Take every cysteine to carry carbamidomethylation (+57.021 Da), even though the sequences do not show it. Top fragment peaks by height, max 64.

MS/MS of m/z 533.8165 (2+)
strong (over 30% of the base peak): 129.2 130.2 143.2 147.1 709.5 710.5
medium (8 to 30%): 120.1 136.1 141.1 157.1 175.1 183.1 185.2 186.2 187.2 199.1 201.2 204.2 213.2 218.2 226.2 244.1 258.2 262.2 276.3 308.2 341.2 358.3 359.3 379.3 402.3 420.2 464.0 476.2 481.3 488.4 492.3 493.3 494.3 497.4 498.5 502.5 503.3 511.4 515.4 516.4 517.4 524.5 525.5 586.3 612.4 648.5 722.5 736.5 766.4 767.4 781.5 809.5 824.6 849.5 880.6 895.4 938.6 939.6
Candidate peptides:
  KNDPPIALAK (0.99)
PTMs: none
Molecular formula: C48H83N13O14
Calculated mass: 1065.6182 Da
Cleavages seen: 9 of 9
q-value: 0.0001
Protein's organism: Exaiptasia diaphana
Peak annotations:
147.1 → y1
218.2 → y2
402.3 → y4
515.4 → y5
612.4 → y6
709.5 → y7
824.6 → y8
938.6 → y9
358.3 → b3
736.5 → b7
849.5 → b8
129.2 → y1-H2O
201.2 → y2-NH3
226.2 → b2-NH3
341.2 → b3-NH3
710.5 → y7 iso1
939.6 → y9 iso1

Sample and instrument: The sample was sourced from Exaiptasia diaphana. The sample: material: host tissue fraction (symbionts removed). Cleaved with trypsin. Peptides were fragmented with HCD and the spectra were recorded on Orbitrap Fusion Lumos. MS2 resolution: low (0.5 m/z tolerance).